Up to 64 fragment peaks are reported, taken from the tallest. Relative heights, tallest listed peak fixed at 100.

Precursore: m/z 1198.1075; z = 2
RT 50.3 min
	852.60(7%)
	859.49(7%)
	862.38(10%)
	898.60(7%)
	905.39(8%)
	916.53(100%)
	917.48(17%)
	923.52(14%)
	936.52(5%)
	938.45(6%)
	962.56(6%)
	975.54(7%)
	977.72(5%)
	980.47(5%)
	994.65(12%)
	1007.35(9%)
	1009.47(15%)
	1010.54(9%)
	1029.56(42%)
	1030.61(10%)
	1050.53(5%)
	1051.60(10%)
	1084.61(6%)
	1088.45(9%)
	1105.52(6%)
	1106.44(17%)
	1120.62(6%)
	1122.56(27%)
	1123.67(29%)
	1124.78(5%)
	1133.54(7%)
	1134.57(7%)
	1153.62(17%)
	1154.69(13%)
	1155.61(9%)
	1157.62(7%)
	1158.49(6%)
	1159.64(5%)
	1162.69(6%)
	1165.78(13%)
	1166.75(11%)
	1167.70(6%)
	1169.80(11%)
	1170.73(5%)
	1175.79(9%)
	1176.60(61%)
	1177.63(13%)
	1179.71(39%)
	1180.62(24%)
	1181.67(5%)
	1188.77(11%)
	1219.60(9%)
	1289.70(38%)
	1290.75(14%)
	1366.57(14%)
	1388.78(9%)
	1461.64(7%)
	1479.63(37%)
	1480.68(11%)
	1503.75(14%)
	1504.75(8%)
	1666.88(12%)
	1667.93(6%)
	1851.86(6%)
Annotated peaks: y8 = 859.49, y9 +G = 916.53, y10 +I = 1029.56, y11 +F = 1176.60, y12 +L = 1289.70, y13 +V = 1388.78, y14 +D = 1503.75, y15 +Y = 1666.88, y17 +GQ = 1851.86, b9 = 1007.35, b10 +V = 1106.44, b11 +L = 1219.60, b12 +F = 1366.57, b13 +I = 1479.63, b10-H2O = 1088.45, b13-H2O = 1461.64, y9 isotope = 917.48, y10 isotope = 1030.61, y11 isotope = 1177.63, y12 isotope = 1290.75, b13 isotope = 1480.68, y14 isotope = 1504.75, y15 isotope = 1667.93
Peptide call: VEAEDGQYDVLFIGTDNGIVLK
How sure: 0.90
Molecular formula: C107H167N25O37; Precursor mass error: +2.1 ppm; Matched intensity: 53%; Bonds covered: 9 of 21; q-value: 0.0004; Order not shown by the fragments: V1-D5, G6-Q7, T15-K22

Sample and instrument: The sample: run type: standard; material: synthetic tryptic peptide pool. How were the spectra acquired? On Orbitrap Fusion ETD, using CID. Expect fragment mass errors of up to 0.5 m/z. These are synthetic peptides, not a digest.